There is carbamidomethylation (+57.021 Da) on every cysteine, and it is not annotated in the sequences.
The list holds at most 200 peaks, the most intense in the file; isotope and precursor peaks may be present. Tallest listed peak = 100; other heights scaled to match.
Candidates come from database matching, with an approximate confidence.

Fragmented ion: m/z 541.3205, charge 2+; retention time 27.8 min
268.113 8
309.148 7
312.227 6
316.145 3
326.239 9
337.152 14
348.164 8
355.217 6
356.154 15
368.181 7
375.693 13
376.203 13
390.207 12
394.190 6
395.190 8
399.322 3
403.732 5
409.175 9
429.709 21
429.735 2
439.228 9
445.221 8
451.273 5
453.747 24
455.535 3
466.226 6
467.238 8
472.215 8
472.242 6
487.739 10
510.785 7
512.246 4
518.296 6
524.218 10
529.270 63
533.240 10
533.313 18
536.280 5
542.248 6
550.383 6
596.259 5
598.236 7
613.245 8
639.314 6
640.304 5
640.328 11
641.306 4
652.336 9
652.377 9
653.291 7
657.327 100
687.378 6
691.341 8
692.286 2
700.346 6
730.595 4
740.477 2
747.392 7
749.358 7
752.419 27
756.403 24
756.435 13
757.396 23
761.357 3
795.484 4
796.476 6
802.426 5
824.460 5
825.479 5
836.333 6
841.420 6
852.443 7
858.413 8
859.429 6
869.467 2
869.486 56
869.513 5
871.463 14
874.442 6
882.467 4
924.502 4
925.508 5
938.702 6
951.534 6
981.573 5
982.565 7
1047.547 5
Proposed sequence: VLLVQGPAER [99%]
Formula: C48H84N14O14; Monoisotopic mass: 1080.6291 Da; Precursor mass error: -2.5 ppm; Explained intensity: 33%; Cleavages seen: 6 of 9; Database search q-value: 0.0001; Taxon: Caulobacter vibrioides; Order not shown by the fragments: P7-R10
Identified fragments: {"657.327": "y6", "529.270": "y5", "869.486": "y8", "756.403": "y7", "326.239": "b3", "852.443": "y8-NH3", "982.565": "y9", "472.242": "y4", "639.314": "y6-H2O", "640.304": "y6-NH3", "512.246": "y5-NH3", "641.306": "y6-NH3 13C"}

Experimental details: The origin of the sample is Caulobacter vibrioides NA1000. Recorded for this sample: strain: NA1000; medium: PYE. The digest was prepared with trypsin. Source instrument: timsTOF Pro.